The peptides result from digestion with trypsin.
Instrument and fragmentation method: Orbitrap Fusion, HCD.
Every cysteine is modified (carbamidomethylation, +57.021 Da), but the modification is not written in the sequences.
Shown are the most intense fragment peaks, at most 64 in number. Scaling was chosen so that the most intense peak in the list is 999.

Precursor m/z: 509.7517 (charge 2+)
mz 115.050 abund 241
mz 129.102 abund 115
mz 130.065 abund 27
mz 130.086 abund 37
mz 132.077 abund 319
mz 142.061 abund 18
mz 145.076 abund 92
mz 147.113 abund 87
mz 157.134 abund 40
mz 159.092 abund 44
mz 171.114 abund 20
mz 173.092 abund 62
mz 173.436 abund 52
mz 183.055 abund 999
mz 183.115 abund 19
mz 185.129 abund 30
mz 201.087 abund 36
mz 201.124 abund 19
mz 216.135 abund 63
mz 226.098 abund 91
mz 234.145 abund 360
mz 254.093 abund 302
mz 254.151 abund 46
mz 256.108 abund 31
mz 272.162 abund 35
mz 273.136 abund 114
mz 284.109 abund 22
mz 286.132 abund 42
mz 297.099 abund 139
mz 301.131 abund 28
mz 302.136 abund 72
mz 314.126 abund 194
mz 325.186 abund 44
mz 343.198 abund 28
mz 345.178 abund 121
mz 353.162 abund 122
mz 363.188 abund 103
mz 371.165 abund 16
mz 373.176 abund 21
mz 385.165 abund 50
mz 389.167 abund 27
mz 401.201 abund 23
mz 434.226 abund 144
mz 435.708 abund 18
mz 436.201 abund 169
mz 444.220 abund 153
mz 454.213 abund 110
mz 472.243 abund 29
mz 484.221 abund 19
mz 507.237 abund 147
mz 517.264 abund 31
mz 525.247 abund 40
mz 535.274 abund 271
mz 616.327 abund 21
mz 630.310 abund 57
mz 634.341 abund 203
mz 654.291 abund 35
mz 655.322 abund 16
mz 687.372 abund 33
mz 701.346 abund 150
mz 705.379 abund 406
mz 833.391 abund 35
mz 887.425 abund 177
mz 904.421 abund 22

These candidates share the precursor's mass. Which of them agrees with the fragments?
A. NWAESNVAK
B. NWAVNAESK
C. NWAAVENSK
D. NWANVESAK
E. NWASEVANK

Answer: B, NWAVNAESK. b and y ion matches: 3 for A, 5 for B, 3 for C, 3 for D and 3 for E.

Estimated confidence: 99%
Ion assignments:
| m/z | ion |
|---|---|
| 234.145 | y2 |
| 887.425 | y8-17 |
| 444.220 | y8-17^2+ |
| 701.346 | y7-17 |
| 434.226 | y4 |
| 345.178 | y3-18 |
| 129.102 | y1-18 |
| 273.136 | a2 |
| 454.213 | b4-17 |
| 363.188 | y3 |
| 147.113 | y1 |
| 216.135 | y2-18 |
| 630.310 | y6-17 |
| 159.092 | immonium W |
| 130.086 | y1-17 |
| 301.131 | b2 |